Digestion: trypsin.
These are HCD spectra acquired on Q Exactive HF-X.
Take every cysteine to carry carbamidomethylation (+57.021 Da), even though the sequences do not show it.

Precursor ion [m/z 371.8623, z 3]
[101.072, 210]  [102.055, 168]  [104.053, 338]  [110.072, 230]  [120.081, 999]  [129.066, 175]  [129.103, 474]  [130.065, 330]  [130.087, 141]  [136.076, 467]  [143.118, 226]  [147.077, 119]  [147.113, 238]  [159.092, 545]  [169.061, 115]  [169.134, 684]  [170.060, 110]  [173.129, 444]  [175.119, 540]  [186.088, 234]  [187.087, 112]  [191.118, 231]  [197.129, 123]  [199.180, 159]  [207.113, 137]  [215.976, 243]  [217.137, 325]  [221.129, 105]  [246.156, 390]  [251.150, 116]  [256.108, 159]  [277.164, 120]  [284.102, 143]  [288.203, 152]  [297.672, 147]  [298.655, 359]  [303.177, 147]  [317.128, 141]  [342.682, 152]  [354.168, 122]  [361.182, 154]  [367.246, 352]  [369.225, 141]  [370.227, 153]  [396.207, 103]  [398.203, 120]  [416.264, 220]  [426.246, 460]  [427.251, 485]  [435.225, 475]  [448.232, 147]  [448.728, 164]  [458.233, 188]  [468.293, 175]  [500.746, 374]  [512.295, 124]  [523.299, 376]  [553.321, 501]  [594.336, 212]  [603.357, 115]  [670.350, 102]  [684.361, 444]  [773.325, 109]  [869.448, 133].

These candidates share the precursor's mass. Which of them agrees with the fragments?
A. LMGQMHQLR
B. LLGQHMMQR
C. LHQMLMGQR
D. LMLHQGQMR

Candidate A.

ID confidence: 0.90
Peak identities:
175.119 y1
288.203 y2
416.264 y3
553.321 y4
277.164 y4 2+
684.361 y5
342.682 y5 2+
869.448 y7
435.225 y7 2+
500.746 y8 2+
398.203 y6-NH3 2+
217.137 a2
317.128 internal MGQ
101.072 immonium Q
104.053 immonium M
110.072 immonium H